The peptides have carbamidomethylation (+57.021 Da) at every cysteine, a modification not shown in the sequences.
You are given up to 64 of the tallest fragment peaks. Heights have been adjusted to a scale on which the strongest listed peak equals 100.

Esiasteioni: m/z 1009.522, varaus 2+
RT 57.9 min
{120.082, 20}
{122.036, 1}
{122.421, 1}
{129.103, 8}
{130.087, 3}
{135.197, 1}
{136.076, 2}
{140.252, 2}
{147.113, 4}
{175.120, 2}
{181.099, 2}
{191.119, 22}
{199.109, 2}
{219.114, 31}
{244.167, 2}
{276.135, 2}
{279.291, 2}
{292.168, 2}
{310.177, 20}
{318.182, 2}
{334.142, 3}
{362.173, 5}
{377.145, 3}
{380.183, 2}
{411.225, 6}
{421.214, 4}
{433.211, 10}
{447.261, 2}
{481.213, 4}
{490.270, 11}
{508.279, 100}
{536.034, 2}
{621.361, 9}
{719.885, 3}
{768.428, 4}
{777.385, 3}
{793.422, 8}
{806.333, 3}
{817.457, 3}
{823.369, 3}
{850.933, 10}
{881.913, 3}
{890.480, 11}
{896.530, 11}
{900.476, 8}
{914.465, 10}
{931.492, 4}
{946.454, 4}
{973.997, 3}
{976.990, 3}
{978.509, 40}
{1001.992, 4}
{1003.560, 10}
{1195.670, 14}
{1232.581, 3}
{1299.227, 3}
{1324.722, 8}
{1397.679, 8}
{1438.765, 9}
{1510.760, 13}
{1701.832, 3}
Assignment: AFVDFNEGEIKFIPTYK
Confidence in the match: high
Chemical formula: C97H140N20O27
Theoretical neutral mass: 2017.0197 Da
Matched intensity: 73%
Bonds covered: 14 of 16
Source protein: Inositol polyphosphate 5-phosphatase OCRL (OCRL, Q01968)
Position in protein: 462-478
Neutral mass: 2017.029 Da
Ion assignments:
120.082  imm F
129.103  y1-H2O
130.087  y1-NH3
136.076  imm Y
147.113  y1
181.099  int. PT-H2O
191.119  a2
199.109  int. PT
219.114  b2
292.168  y2-H2O
310.177  y2
318.182  b3
362.173  int. FVD
377.145  int. DFN
411.225  y3
433.211  b4
490.270  y4-H2O
508.279  y4
621.361  y5
719.885  y12++
768.428  y6
793.422  y13++
806.333  b7-NH3
823.369  b7
850.933  y14++
896.530  y7
900.476  y15++
973.997  y16++
1195.670  y10
1324.722  y11
1397.679  b12
1438.765  y12
1510.760  b13

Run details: Taxon: Homo sapiens. Proteins were subjected to digestion with trypsin. The experiment used HCD for fragmentation.